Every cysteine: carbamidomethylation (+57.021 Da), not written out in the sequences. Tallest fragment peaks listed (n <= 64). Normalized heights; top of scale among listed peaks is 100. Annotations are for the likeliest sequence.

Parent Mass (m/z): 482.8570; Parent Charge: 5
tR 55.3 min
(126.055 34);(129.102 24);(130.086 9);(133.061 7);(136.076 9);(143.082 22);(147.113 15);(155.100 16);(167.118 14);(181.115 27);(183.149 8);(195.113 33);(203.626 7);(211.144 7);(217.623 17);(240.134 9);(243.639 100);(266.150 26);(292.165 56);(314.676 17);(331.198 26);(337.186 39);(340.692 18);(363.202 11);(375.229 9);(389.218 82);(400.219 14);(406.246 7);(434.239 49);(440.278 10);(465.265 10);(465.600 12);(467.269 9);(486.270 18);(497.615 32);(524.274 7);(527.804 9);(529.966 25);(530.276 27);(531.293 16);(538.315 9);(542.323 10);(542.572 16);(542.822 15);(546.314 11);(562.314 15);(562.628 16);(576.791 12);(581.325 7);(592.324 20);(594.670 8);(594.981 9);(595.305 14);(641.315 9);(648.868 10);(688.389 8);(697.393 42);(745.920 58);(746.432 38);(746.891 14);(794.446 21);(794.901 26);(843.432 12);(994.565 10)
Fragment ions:
147.11	y_1 +K
331.20	y_3 +PS
576.79	y_10^2
641.32	y_11^2 +E
794.90	y_14^2 +PPL
530.28	y_14^3
843.43	y_15^2 +P
562.63	y_15^3
594.98	y_16^3 +P
143.08	b_2 +AA
240.13	b_3 +P
337.19	b_4 +P
434.24	b_5 +P
531.29	b_6 +P
129.10	y_1-18
130.09	y_1-17
400.22	y_4-98
524.27	y_9-18^2
527.80	y_10-98^2
592.32	y_11-98^2
648.87	y_12-98^2
697.39	y_13-98^2
745.92	y_14-98^2
794.45	y_15-98^2
406.25	a_5
266.15	int. APP
292.17	int. PPP
363.20	int. APPP
389.22	int. PPPP
486.27	int. PPPPP
Peptide: AAPPPPPPPPPLESSPRVKS[+79.9663]PSK
Confidence in the match: low, 50%
Other possibilities: AAPPPPPPPPPLES[+79.9663]SPRVKSPSK, very low, 25%; AAPPPPPPPPPLESS[+79.9663]PRVKSPSK, very low, 20%
Localization is not certain.
Observed mass: 2409.249 Da

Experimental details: Protease: trypsin. Tandem mass spectra were obtained on Orbitrap Exploris 480 by means of HCD fragmentation.